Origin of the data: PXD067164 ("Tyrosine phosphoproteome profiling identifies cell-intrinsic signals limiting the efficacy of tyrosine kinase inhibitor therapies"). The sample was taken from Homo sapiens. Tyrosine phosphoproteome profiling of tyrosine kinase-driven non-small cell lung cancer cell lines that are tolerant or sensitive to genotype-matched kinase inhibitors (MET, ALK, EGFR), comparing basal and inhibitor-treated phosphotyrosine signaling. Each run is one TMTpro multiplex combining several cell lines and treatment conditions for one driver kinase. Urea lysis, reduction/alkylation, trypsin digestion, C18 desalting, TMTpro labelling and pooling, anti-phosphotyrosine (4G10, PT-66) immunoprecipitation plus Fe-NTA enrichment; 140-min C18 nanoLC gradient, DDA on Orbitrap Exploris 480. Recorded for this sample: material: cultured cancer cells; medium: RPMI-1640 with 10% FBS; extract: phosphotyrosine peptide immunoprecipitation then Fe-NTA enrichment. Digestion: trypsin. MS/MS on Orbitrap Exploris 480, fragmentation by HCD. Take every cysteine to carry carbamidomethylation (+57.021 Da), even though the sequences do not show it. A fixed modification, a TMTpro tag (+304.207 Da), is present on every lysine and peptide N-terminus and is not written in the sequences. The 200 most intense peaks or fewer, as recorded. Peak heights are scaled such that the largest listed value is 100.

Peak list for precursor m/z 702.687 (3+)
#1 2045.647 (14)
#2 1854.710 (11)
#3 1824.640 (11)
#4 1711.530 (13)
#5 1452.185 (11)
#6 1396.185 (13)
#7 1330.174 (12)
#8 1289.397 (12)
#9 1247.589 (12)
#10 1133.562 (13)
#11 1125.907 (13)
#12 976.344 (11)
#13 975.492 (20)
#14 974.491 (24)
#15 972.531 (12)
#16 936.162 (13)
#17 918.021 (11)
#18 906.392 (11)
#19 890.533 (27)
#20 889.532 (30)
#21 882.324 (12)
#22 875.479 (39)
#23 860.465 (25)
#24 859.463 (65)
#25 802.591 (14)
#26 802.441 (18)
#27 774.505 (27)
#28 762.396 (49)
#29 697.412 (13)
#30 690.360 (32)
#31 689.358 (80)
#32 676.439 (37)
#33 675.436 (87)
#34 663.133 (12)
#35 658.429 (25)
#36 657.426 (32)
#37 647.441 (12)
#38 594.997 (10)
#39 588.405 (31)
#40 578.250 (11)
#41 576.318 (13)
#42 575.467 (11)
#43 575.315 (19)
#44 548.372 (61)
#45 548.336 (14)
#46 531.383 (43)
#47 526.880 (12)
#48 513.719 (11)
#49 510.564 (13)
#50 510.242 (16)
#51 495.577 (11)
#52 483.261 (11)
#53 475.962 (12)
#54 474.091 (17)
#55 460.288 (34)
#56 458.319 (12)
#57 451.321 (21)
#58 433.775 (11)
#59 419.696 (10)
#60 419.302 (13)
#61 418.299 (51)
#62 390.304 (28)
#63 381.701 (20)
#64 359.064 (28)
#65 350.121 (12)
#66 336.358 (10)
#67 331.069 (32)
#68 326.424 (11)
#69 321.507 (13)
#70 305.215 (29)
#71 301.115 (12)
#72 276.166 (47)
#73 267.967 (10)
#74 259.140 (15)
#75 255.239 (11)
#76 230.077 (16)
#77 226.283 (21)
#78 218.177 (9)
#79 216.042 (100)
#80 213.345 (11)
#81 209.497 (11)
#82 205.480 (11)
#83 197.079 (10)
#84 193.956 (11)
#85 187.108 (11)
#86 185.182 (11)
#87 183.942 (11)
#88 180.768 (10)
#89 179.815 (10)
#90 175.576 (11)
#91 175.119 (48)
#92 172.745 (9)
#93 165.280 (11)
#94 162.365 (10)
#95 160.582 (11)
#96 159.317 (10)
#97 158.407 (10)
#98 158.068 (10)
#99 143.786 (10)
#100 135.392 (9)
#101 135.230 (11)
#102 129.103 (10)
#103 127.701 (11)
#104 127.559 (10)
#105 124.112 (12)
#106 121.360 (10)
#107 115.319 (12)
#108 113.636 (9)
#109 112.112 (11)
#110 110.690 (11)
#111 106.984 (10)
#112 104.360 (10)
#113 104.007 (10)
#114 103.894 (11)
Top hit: LLGSVDY(ph)DGINDAITR [almost certain, 99%]
PTMs: phosphorylation on Y7
Elemental formula: C82[13C]7H146N21[15N]2O33P
Theoretical neutral mass: 2105.0367 Da
Matched intensity: 48%
Neutral mass: 2105.039 Da
Order not shown by the fragments: A13-I14
Fragment ions: 175.119 is y1 | 276.166 is y2 | 460.288 is y4 | 575.315 is y5 | 689.358 is y6 | 802.441 is y7 | 859.463 is y8 | 974.491 is y9 | 418.299 is b1 | 531.383 is b2 | 588.405 is b3 | 675.436 is b4 | 774.505 is b5 | 889.532 is b6 | 1247.589 is b8 | 259.140 is y2-NH3 | 657.426 is b4-H2O | 390.304 is a1 | 647.441 is a4 | 301.115 is internal NDA | 474.091 is internal DY(ph)D | 216.042 is Y(ph) immonium | 305.215 is intact tag | 419.302 is b1 iso1 | 576.318 is y5 iso1 | 658.429 is b4-H2O iso1 | 676.439 is b4 iso1 | 690.360 is y6 iso1 | 860.465 is y8 iso1 | 890.533 is b6 iso1 | 975.492 is y9 iso1